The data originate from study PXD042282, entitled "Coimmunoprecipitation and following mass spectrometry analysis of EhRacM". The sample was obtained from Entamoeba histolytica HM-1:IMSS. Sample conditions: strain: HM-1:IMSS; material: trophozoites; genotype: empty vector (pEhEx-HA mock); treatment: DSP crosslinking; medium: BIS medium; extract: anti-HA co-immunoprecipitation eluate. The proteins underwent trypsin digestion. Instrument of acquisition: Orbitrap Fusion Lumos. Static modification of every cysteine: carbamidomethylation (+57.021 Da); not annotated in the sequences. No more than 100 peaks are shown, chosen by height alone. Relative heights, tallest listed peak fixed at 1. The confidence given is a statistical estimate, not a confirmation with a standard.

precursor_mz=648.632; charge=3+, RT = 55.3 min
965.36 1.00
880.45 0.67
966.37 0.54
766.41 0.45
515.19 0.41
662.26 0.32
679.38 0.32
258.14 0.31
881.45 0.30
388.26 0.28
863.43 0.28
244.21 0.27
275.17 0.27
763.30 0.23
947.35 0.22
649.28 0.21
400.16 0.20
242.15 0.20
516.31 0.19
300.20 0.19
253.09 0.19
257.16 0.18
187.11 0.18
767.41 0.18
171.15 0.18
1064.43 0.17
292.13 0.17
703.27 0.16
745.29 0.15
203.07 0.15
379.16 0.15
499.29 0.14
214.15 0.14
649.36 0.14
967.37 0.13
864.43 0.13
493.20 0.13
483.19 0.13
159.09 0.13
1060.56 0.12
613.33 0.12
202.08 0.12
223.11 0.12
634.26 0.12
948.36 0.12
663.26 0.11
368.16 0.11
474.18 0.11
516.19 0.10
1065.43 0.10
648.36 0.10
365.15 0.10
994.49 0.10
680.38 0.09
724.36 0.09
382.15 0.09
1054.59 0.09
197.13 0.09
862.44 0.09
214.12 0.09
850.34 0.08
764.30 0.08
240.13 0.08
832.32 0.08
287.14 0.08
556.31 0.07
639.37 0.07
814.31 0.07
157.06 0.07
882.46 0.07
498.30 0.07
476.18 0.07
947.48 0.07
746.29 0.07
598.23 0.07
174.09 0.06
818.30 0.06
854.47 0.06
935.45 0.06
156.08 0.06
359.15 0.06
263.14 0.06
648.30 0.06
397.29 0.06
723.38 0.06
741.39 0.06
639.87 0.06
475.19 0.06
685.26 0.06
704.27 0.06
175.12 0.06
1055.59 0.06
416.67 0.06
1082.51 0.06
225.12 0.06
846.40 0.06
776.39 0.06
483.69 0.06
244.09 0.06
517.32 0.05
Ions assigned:
275.17  y2
388.26  y3
516.31  y4
679.38  y5
766.41  y6
880.45  y7
400.16  b3
515.19  b4
662.26  b5
763.30  b6
850.34  b7
965.36  b8
483.19  b8 2+
1064.43  b9
257.16  y2-H2O
258.14  y2-NH3
498.30  y4-H2O
499.29  y4-NH3
862.44  y7-H2O
863.43  y7-NH3
745.29  b6-H2O
832.32  b7-H2O
416.67  b7-H2O 2+
947.35  b8-H2O
474.18  b8-H2O 2+
634.26  a5
174.09  NS-CO internal
202.08  NS internal
203.07  SD internal
214.12  VN internal
214.15  QI-CO internal
242.15  QI internal
253.09  DH internal
292.13  YQ internal
365.15  NSY internal
379.16  SYQ internal
493.20  NSYQ internal
483.69  b8 2+ iso1
516.19  b4 iso1
517.32  y4 iso1
663.26  b5 iso1
680.38  y5 iso1
746.29  b6-H2O iso1
764.30  b6 iso1
767.41  y6 iso1
864.43  y7-NH3 iso1
881.45  y7 iso1
882.46  y7 iso2
948.36  b8-H2O iso1
966.37  b8 iso1
967.37  b8 iso2
1065.43  b9 iso1
Suggested sequence: FDHDFTSDVNSYQIQK
Probability: 99%
Calculated mass: 1942.8697 Da; Intensity explained: 70%; Precursor neutral mass: 1942.874 Da; Order taken from the database: F1-H3, Q15-K16